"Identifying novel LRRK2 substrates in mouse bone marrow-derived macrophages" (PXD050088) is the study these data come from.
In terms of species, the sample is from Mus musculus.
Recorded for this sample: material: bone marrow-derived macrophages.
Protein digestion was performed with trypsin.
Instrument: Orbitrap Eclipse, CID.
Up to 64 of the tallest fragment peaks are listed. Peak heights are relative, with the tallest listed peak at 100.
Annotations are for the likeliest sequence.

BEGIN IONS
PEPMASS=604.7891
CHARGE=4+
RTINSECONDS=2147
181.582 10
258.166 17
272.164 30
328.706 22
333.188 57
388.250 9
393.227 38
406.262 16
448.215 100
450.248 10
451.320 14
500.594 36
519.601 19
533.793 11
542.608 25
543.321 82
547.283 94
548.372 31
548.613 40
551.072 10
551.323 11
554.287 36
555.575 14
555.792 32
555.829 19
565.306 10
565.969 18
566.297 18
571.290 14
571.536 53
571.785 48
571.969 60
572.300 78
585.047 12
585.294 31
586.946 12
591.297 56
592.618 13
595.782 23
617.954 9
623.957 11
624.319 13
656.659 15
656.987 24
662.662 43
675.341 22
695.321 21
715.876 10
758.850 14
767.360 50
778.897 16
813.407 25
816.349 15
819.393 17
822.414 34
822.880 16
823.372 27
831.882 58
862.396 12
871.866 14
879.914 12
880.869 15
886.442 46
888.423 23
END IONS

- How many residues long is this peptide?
  19 residues long.

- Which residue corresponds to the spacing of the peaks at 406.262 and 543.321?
  A gap of 137.059 fits histidine (H), residue mass 137.059.

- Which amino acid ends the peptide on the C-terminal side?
  R (arginine).

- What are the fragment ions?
  448.22 (y4), 547.28 (y5), 543.32 (b2), 831.88 (y16-H3PO4^2), 333.19 (y3), 767.36 (y15-H3PO4^2), 886.44 (b14-H3PO4^2), 393.23 (b4^2), 822.41 (b13-H3PO4^2), 272.16 (b2^2), 888.42 (y9-H3PO4), 675.34 (y6), 328.71 (b3^2), 695.32 (b16^3), 819.39 (y8), 778.90 (b12-H3PO4^2), 406.26 (b1), 816.35 (y15^2), 880.87 (y16^2), 871.87 (y16-H2O^2), 862.40 (b13-H2O^2), 623.96 (b14^3), 715.88 (b10^2), 450.25 (b5^2)

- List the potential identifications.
  [TMTpro]-THLENNRFGGS[Phospho]GSQVDSAR
Estimated probability: 90%
Alternative assignments: [TMTpro]-THLENNRFGGSGS[Phospho]QVDSAR [5%]
Too few site-determining ions to place the modification firmly.

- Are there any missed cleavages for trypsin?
  No cut occurred after R7, so the count is 1.

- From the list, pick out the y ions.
  y3, y4, y5, y6, y8, y15 and y16.

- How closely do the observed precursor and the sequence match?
  Taking 604.7886 as the calculated m/z, the error equals +0.8 ppm.

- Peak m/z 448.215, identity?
  At m/z 448.215 the ion is y4, which denotes the last 4 residues (DSAR), charge 1+.